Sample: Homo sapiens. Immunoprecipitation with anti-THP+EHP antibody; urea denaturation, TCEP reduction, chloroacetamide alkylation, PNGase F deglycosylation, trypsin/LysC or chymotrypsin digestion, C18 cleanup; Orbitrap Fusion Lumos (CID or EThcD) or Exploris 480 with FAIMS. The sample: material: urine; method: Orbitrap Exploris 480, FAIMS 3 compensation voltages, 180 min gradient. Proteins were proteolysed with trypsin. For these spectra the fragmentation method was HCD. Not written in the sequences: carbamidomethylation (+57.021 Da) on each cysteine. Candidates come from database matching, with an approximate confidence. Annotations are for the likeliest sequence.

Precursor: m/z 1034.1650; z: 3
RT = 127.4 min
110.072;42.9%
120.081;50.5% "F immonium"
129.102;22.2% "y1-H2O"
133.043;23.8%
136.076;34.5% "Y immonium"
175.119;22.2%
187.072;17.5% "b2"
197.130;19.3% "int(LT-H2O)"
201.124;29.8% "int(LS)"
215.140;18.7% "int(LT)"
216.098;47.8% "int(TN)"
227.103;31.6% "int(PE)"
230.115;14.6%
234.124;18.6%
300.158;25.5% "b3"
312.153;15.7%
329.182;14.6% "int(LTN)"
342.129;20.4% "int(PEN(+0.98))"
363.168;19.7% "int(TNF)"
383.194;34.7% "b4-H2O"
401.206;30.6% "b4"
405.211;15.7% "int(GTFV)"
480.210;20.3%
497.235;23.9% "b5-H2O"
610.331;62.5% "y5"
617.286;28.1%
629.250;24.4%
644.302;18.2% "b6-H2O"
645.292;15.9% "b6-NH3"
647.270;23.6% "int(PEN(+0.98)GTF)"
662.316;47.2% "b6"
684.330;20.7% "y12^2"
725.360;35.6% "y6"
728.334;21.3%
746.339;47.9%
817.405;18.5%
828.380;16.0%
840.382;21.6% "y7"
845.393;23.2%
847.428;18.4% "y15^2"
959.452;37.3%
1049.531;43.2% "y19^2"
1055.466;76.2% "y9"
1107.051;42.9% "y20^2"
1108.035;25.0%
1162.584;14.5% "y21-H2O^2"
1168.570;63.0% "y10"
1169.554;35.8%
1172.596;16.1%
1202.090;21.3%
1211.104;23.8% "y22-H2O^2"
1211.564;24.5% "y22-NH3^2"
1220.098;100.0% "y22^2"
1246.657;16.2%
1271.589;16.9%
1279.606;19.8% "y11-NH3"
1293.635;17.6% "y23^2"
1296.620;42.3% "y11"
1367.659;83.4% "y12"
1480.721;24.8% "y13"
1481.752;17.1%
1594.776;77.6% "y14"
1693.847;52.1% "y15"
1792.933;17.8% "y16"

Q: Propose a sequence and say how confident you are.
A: {"AN(+0.98)LTNFPEN(+0.98)GTFVVNIAQLSQDDSGRYK": "98%"}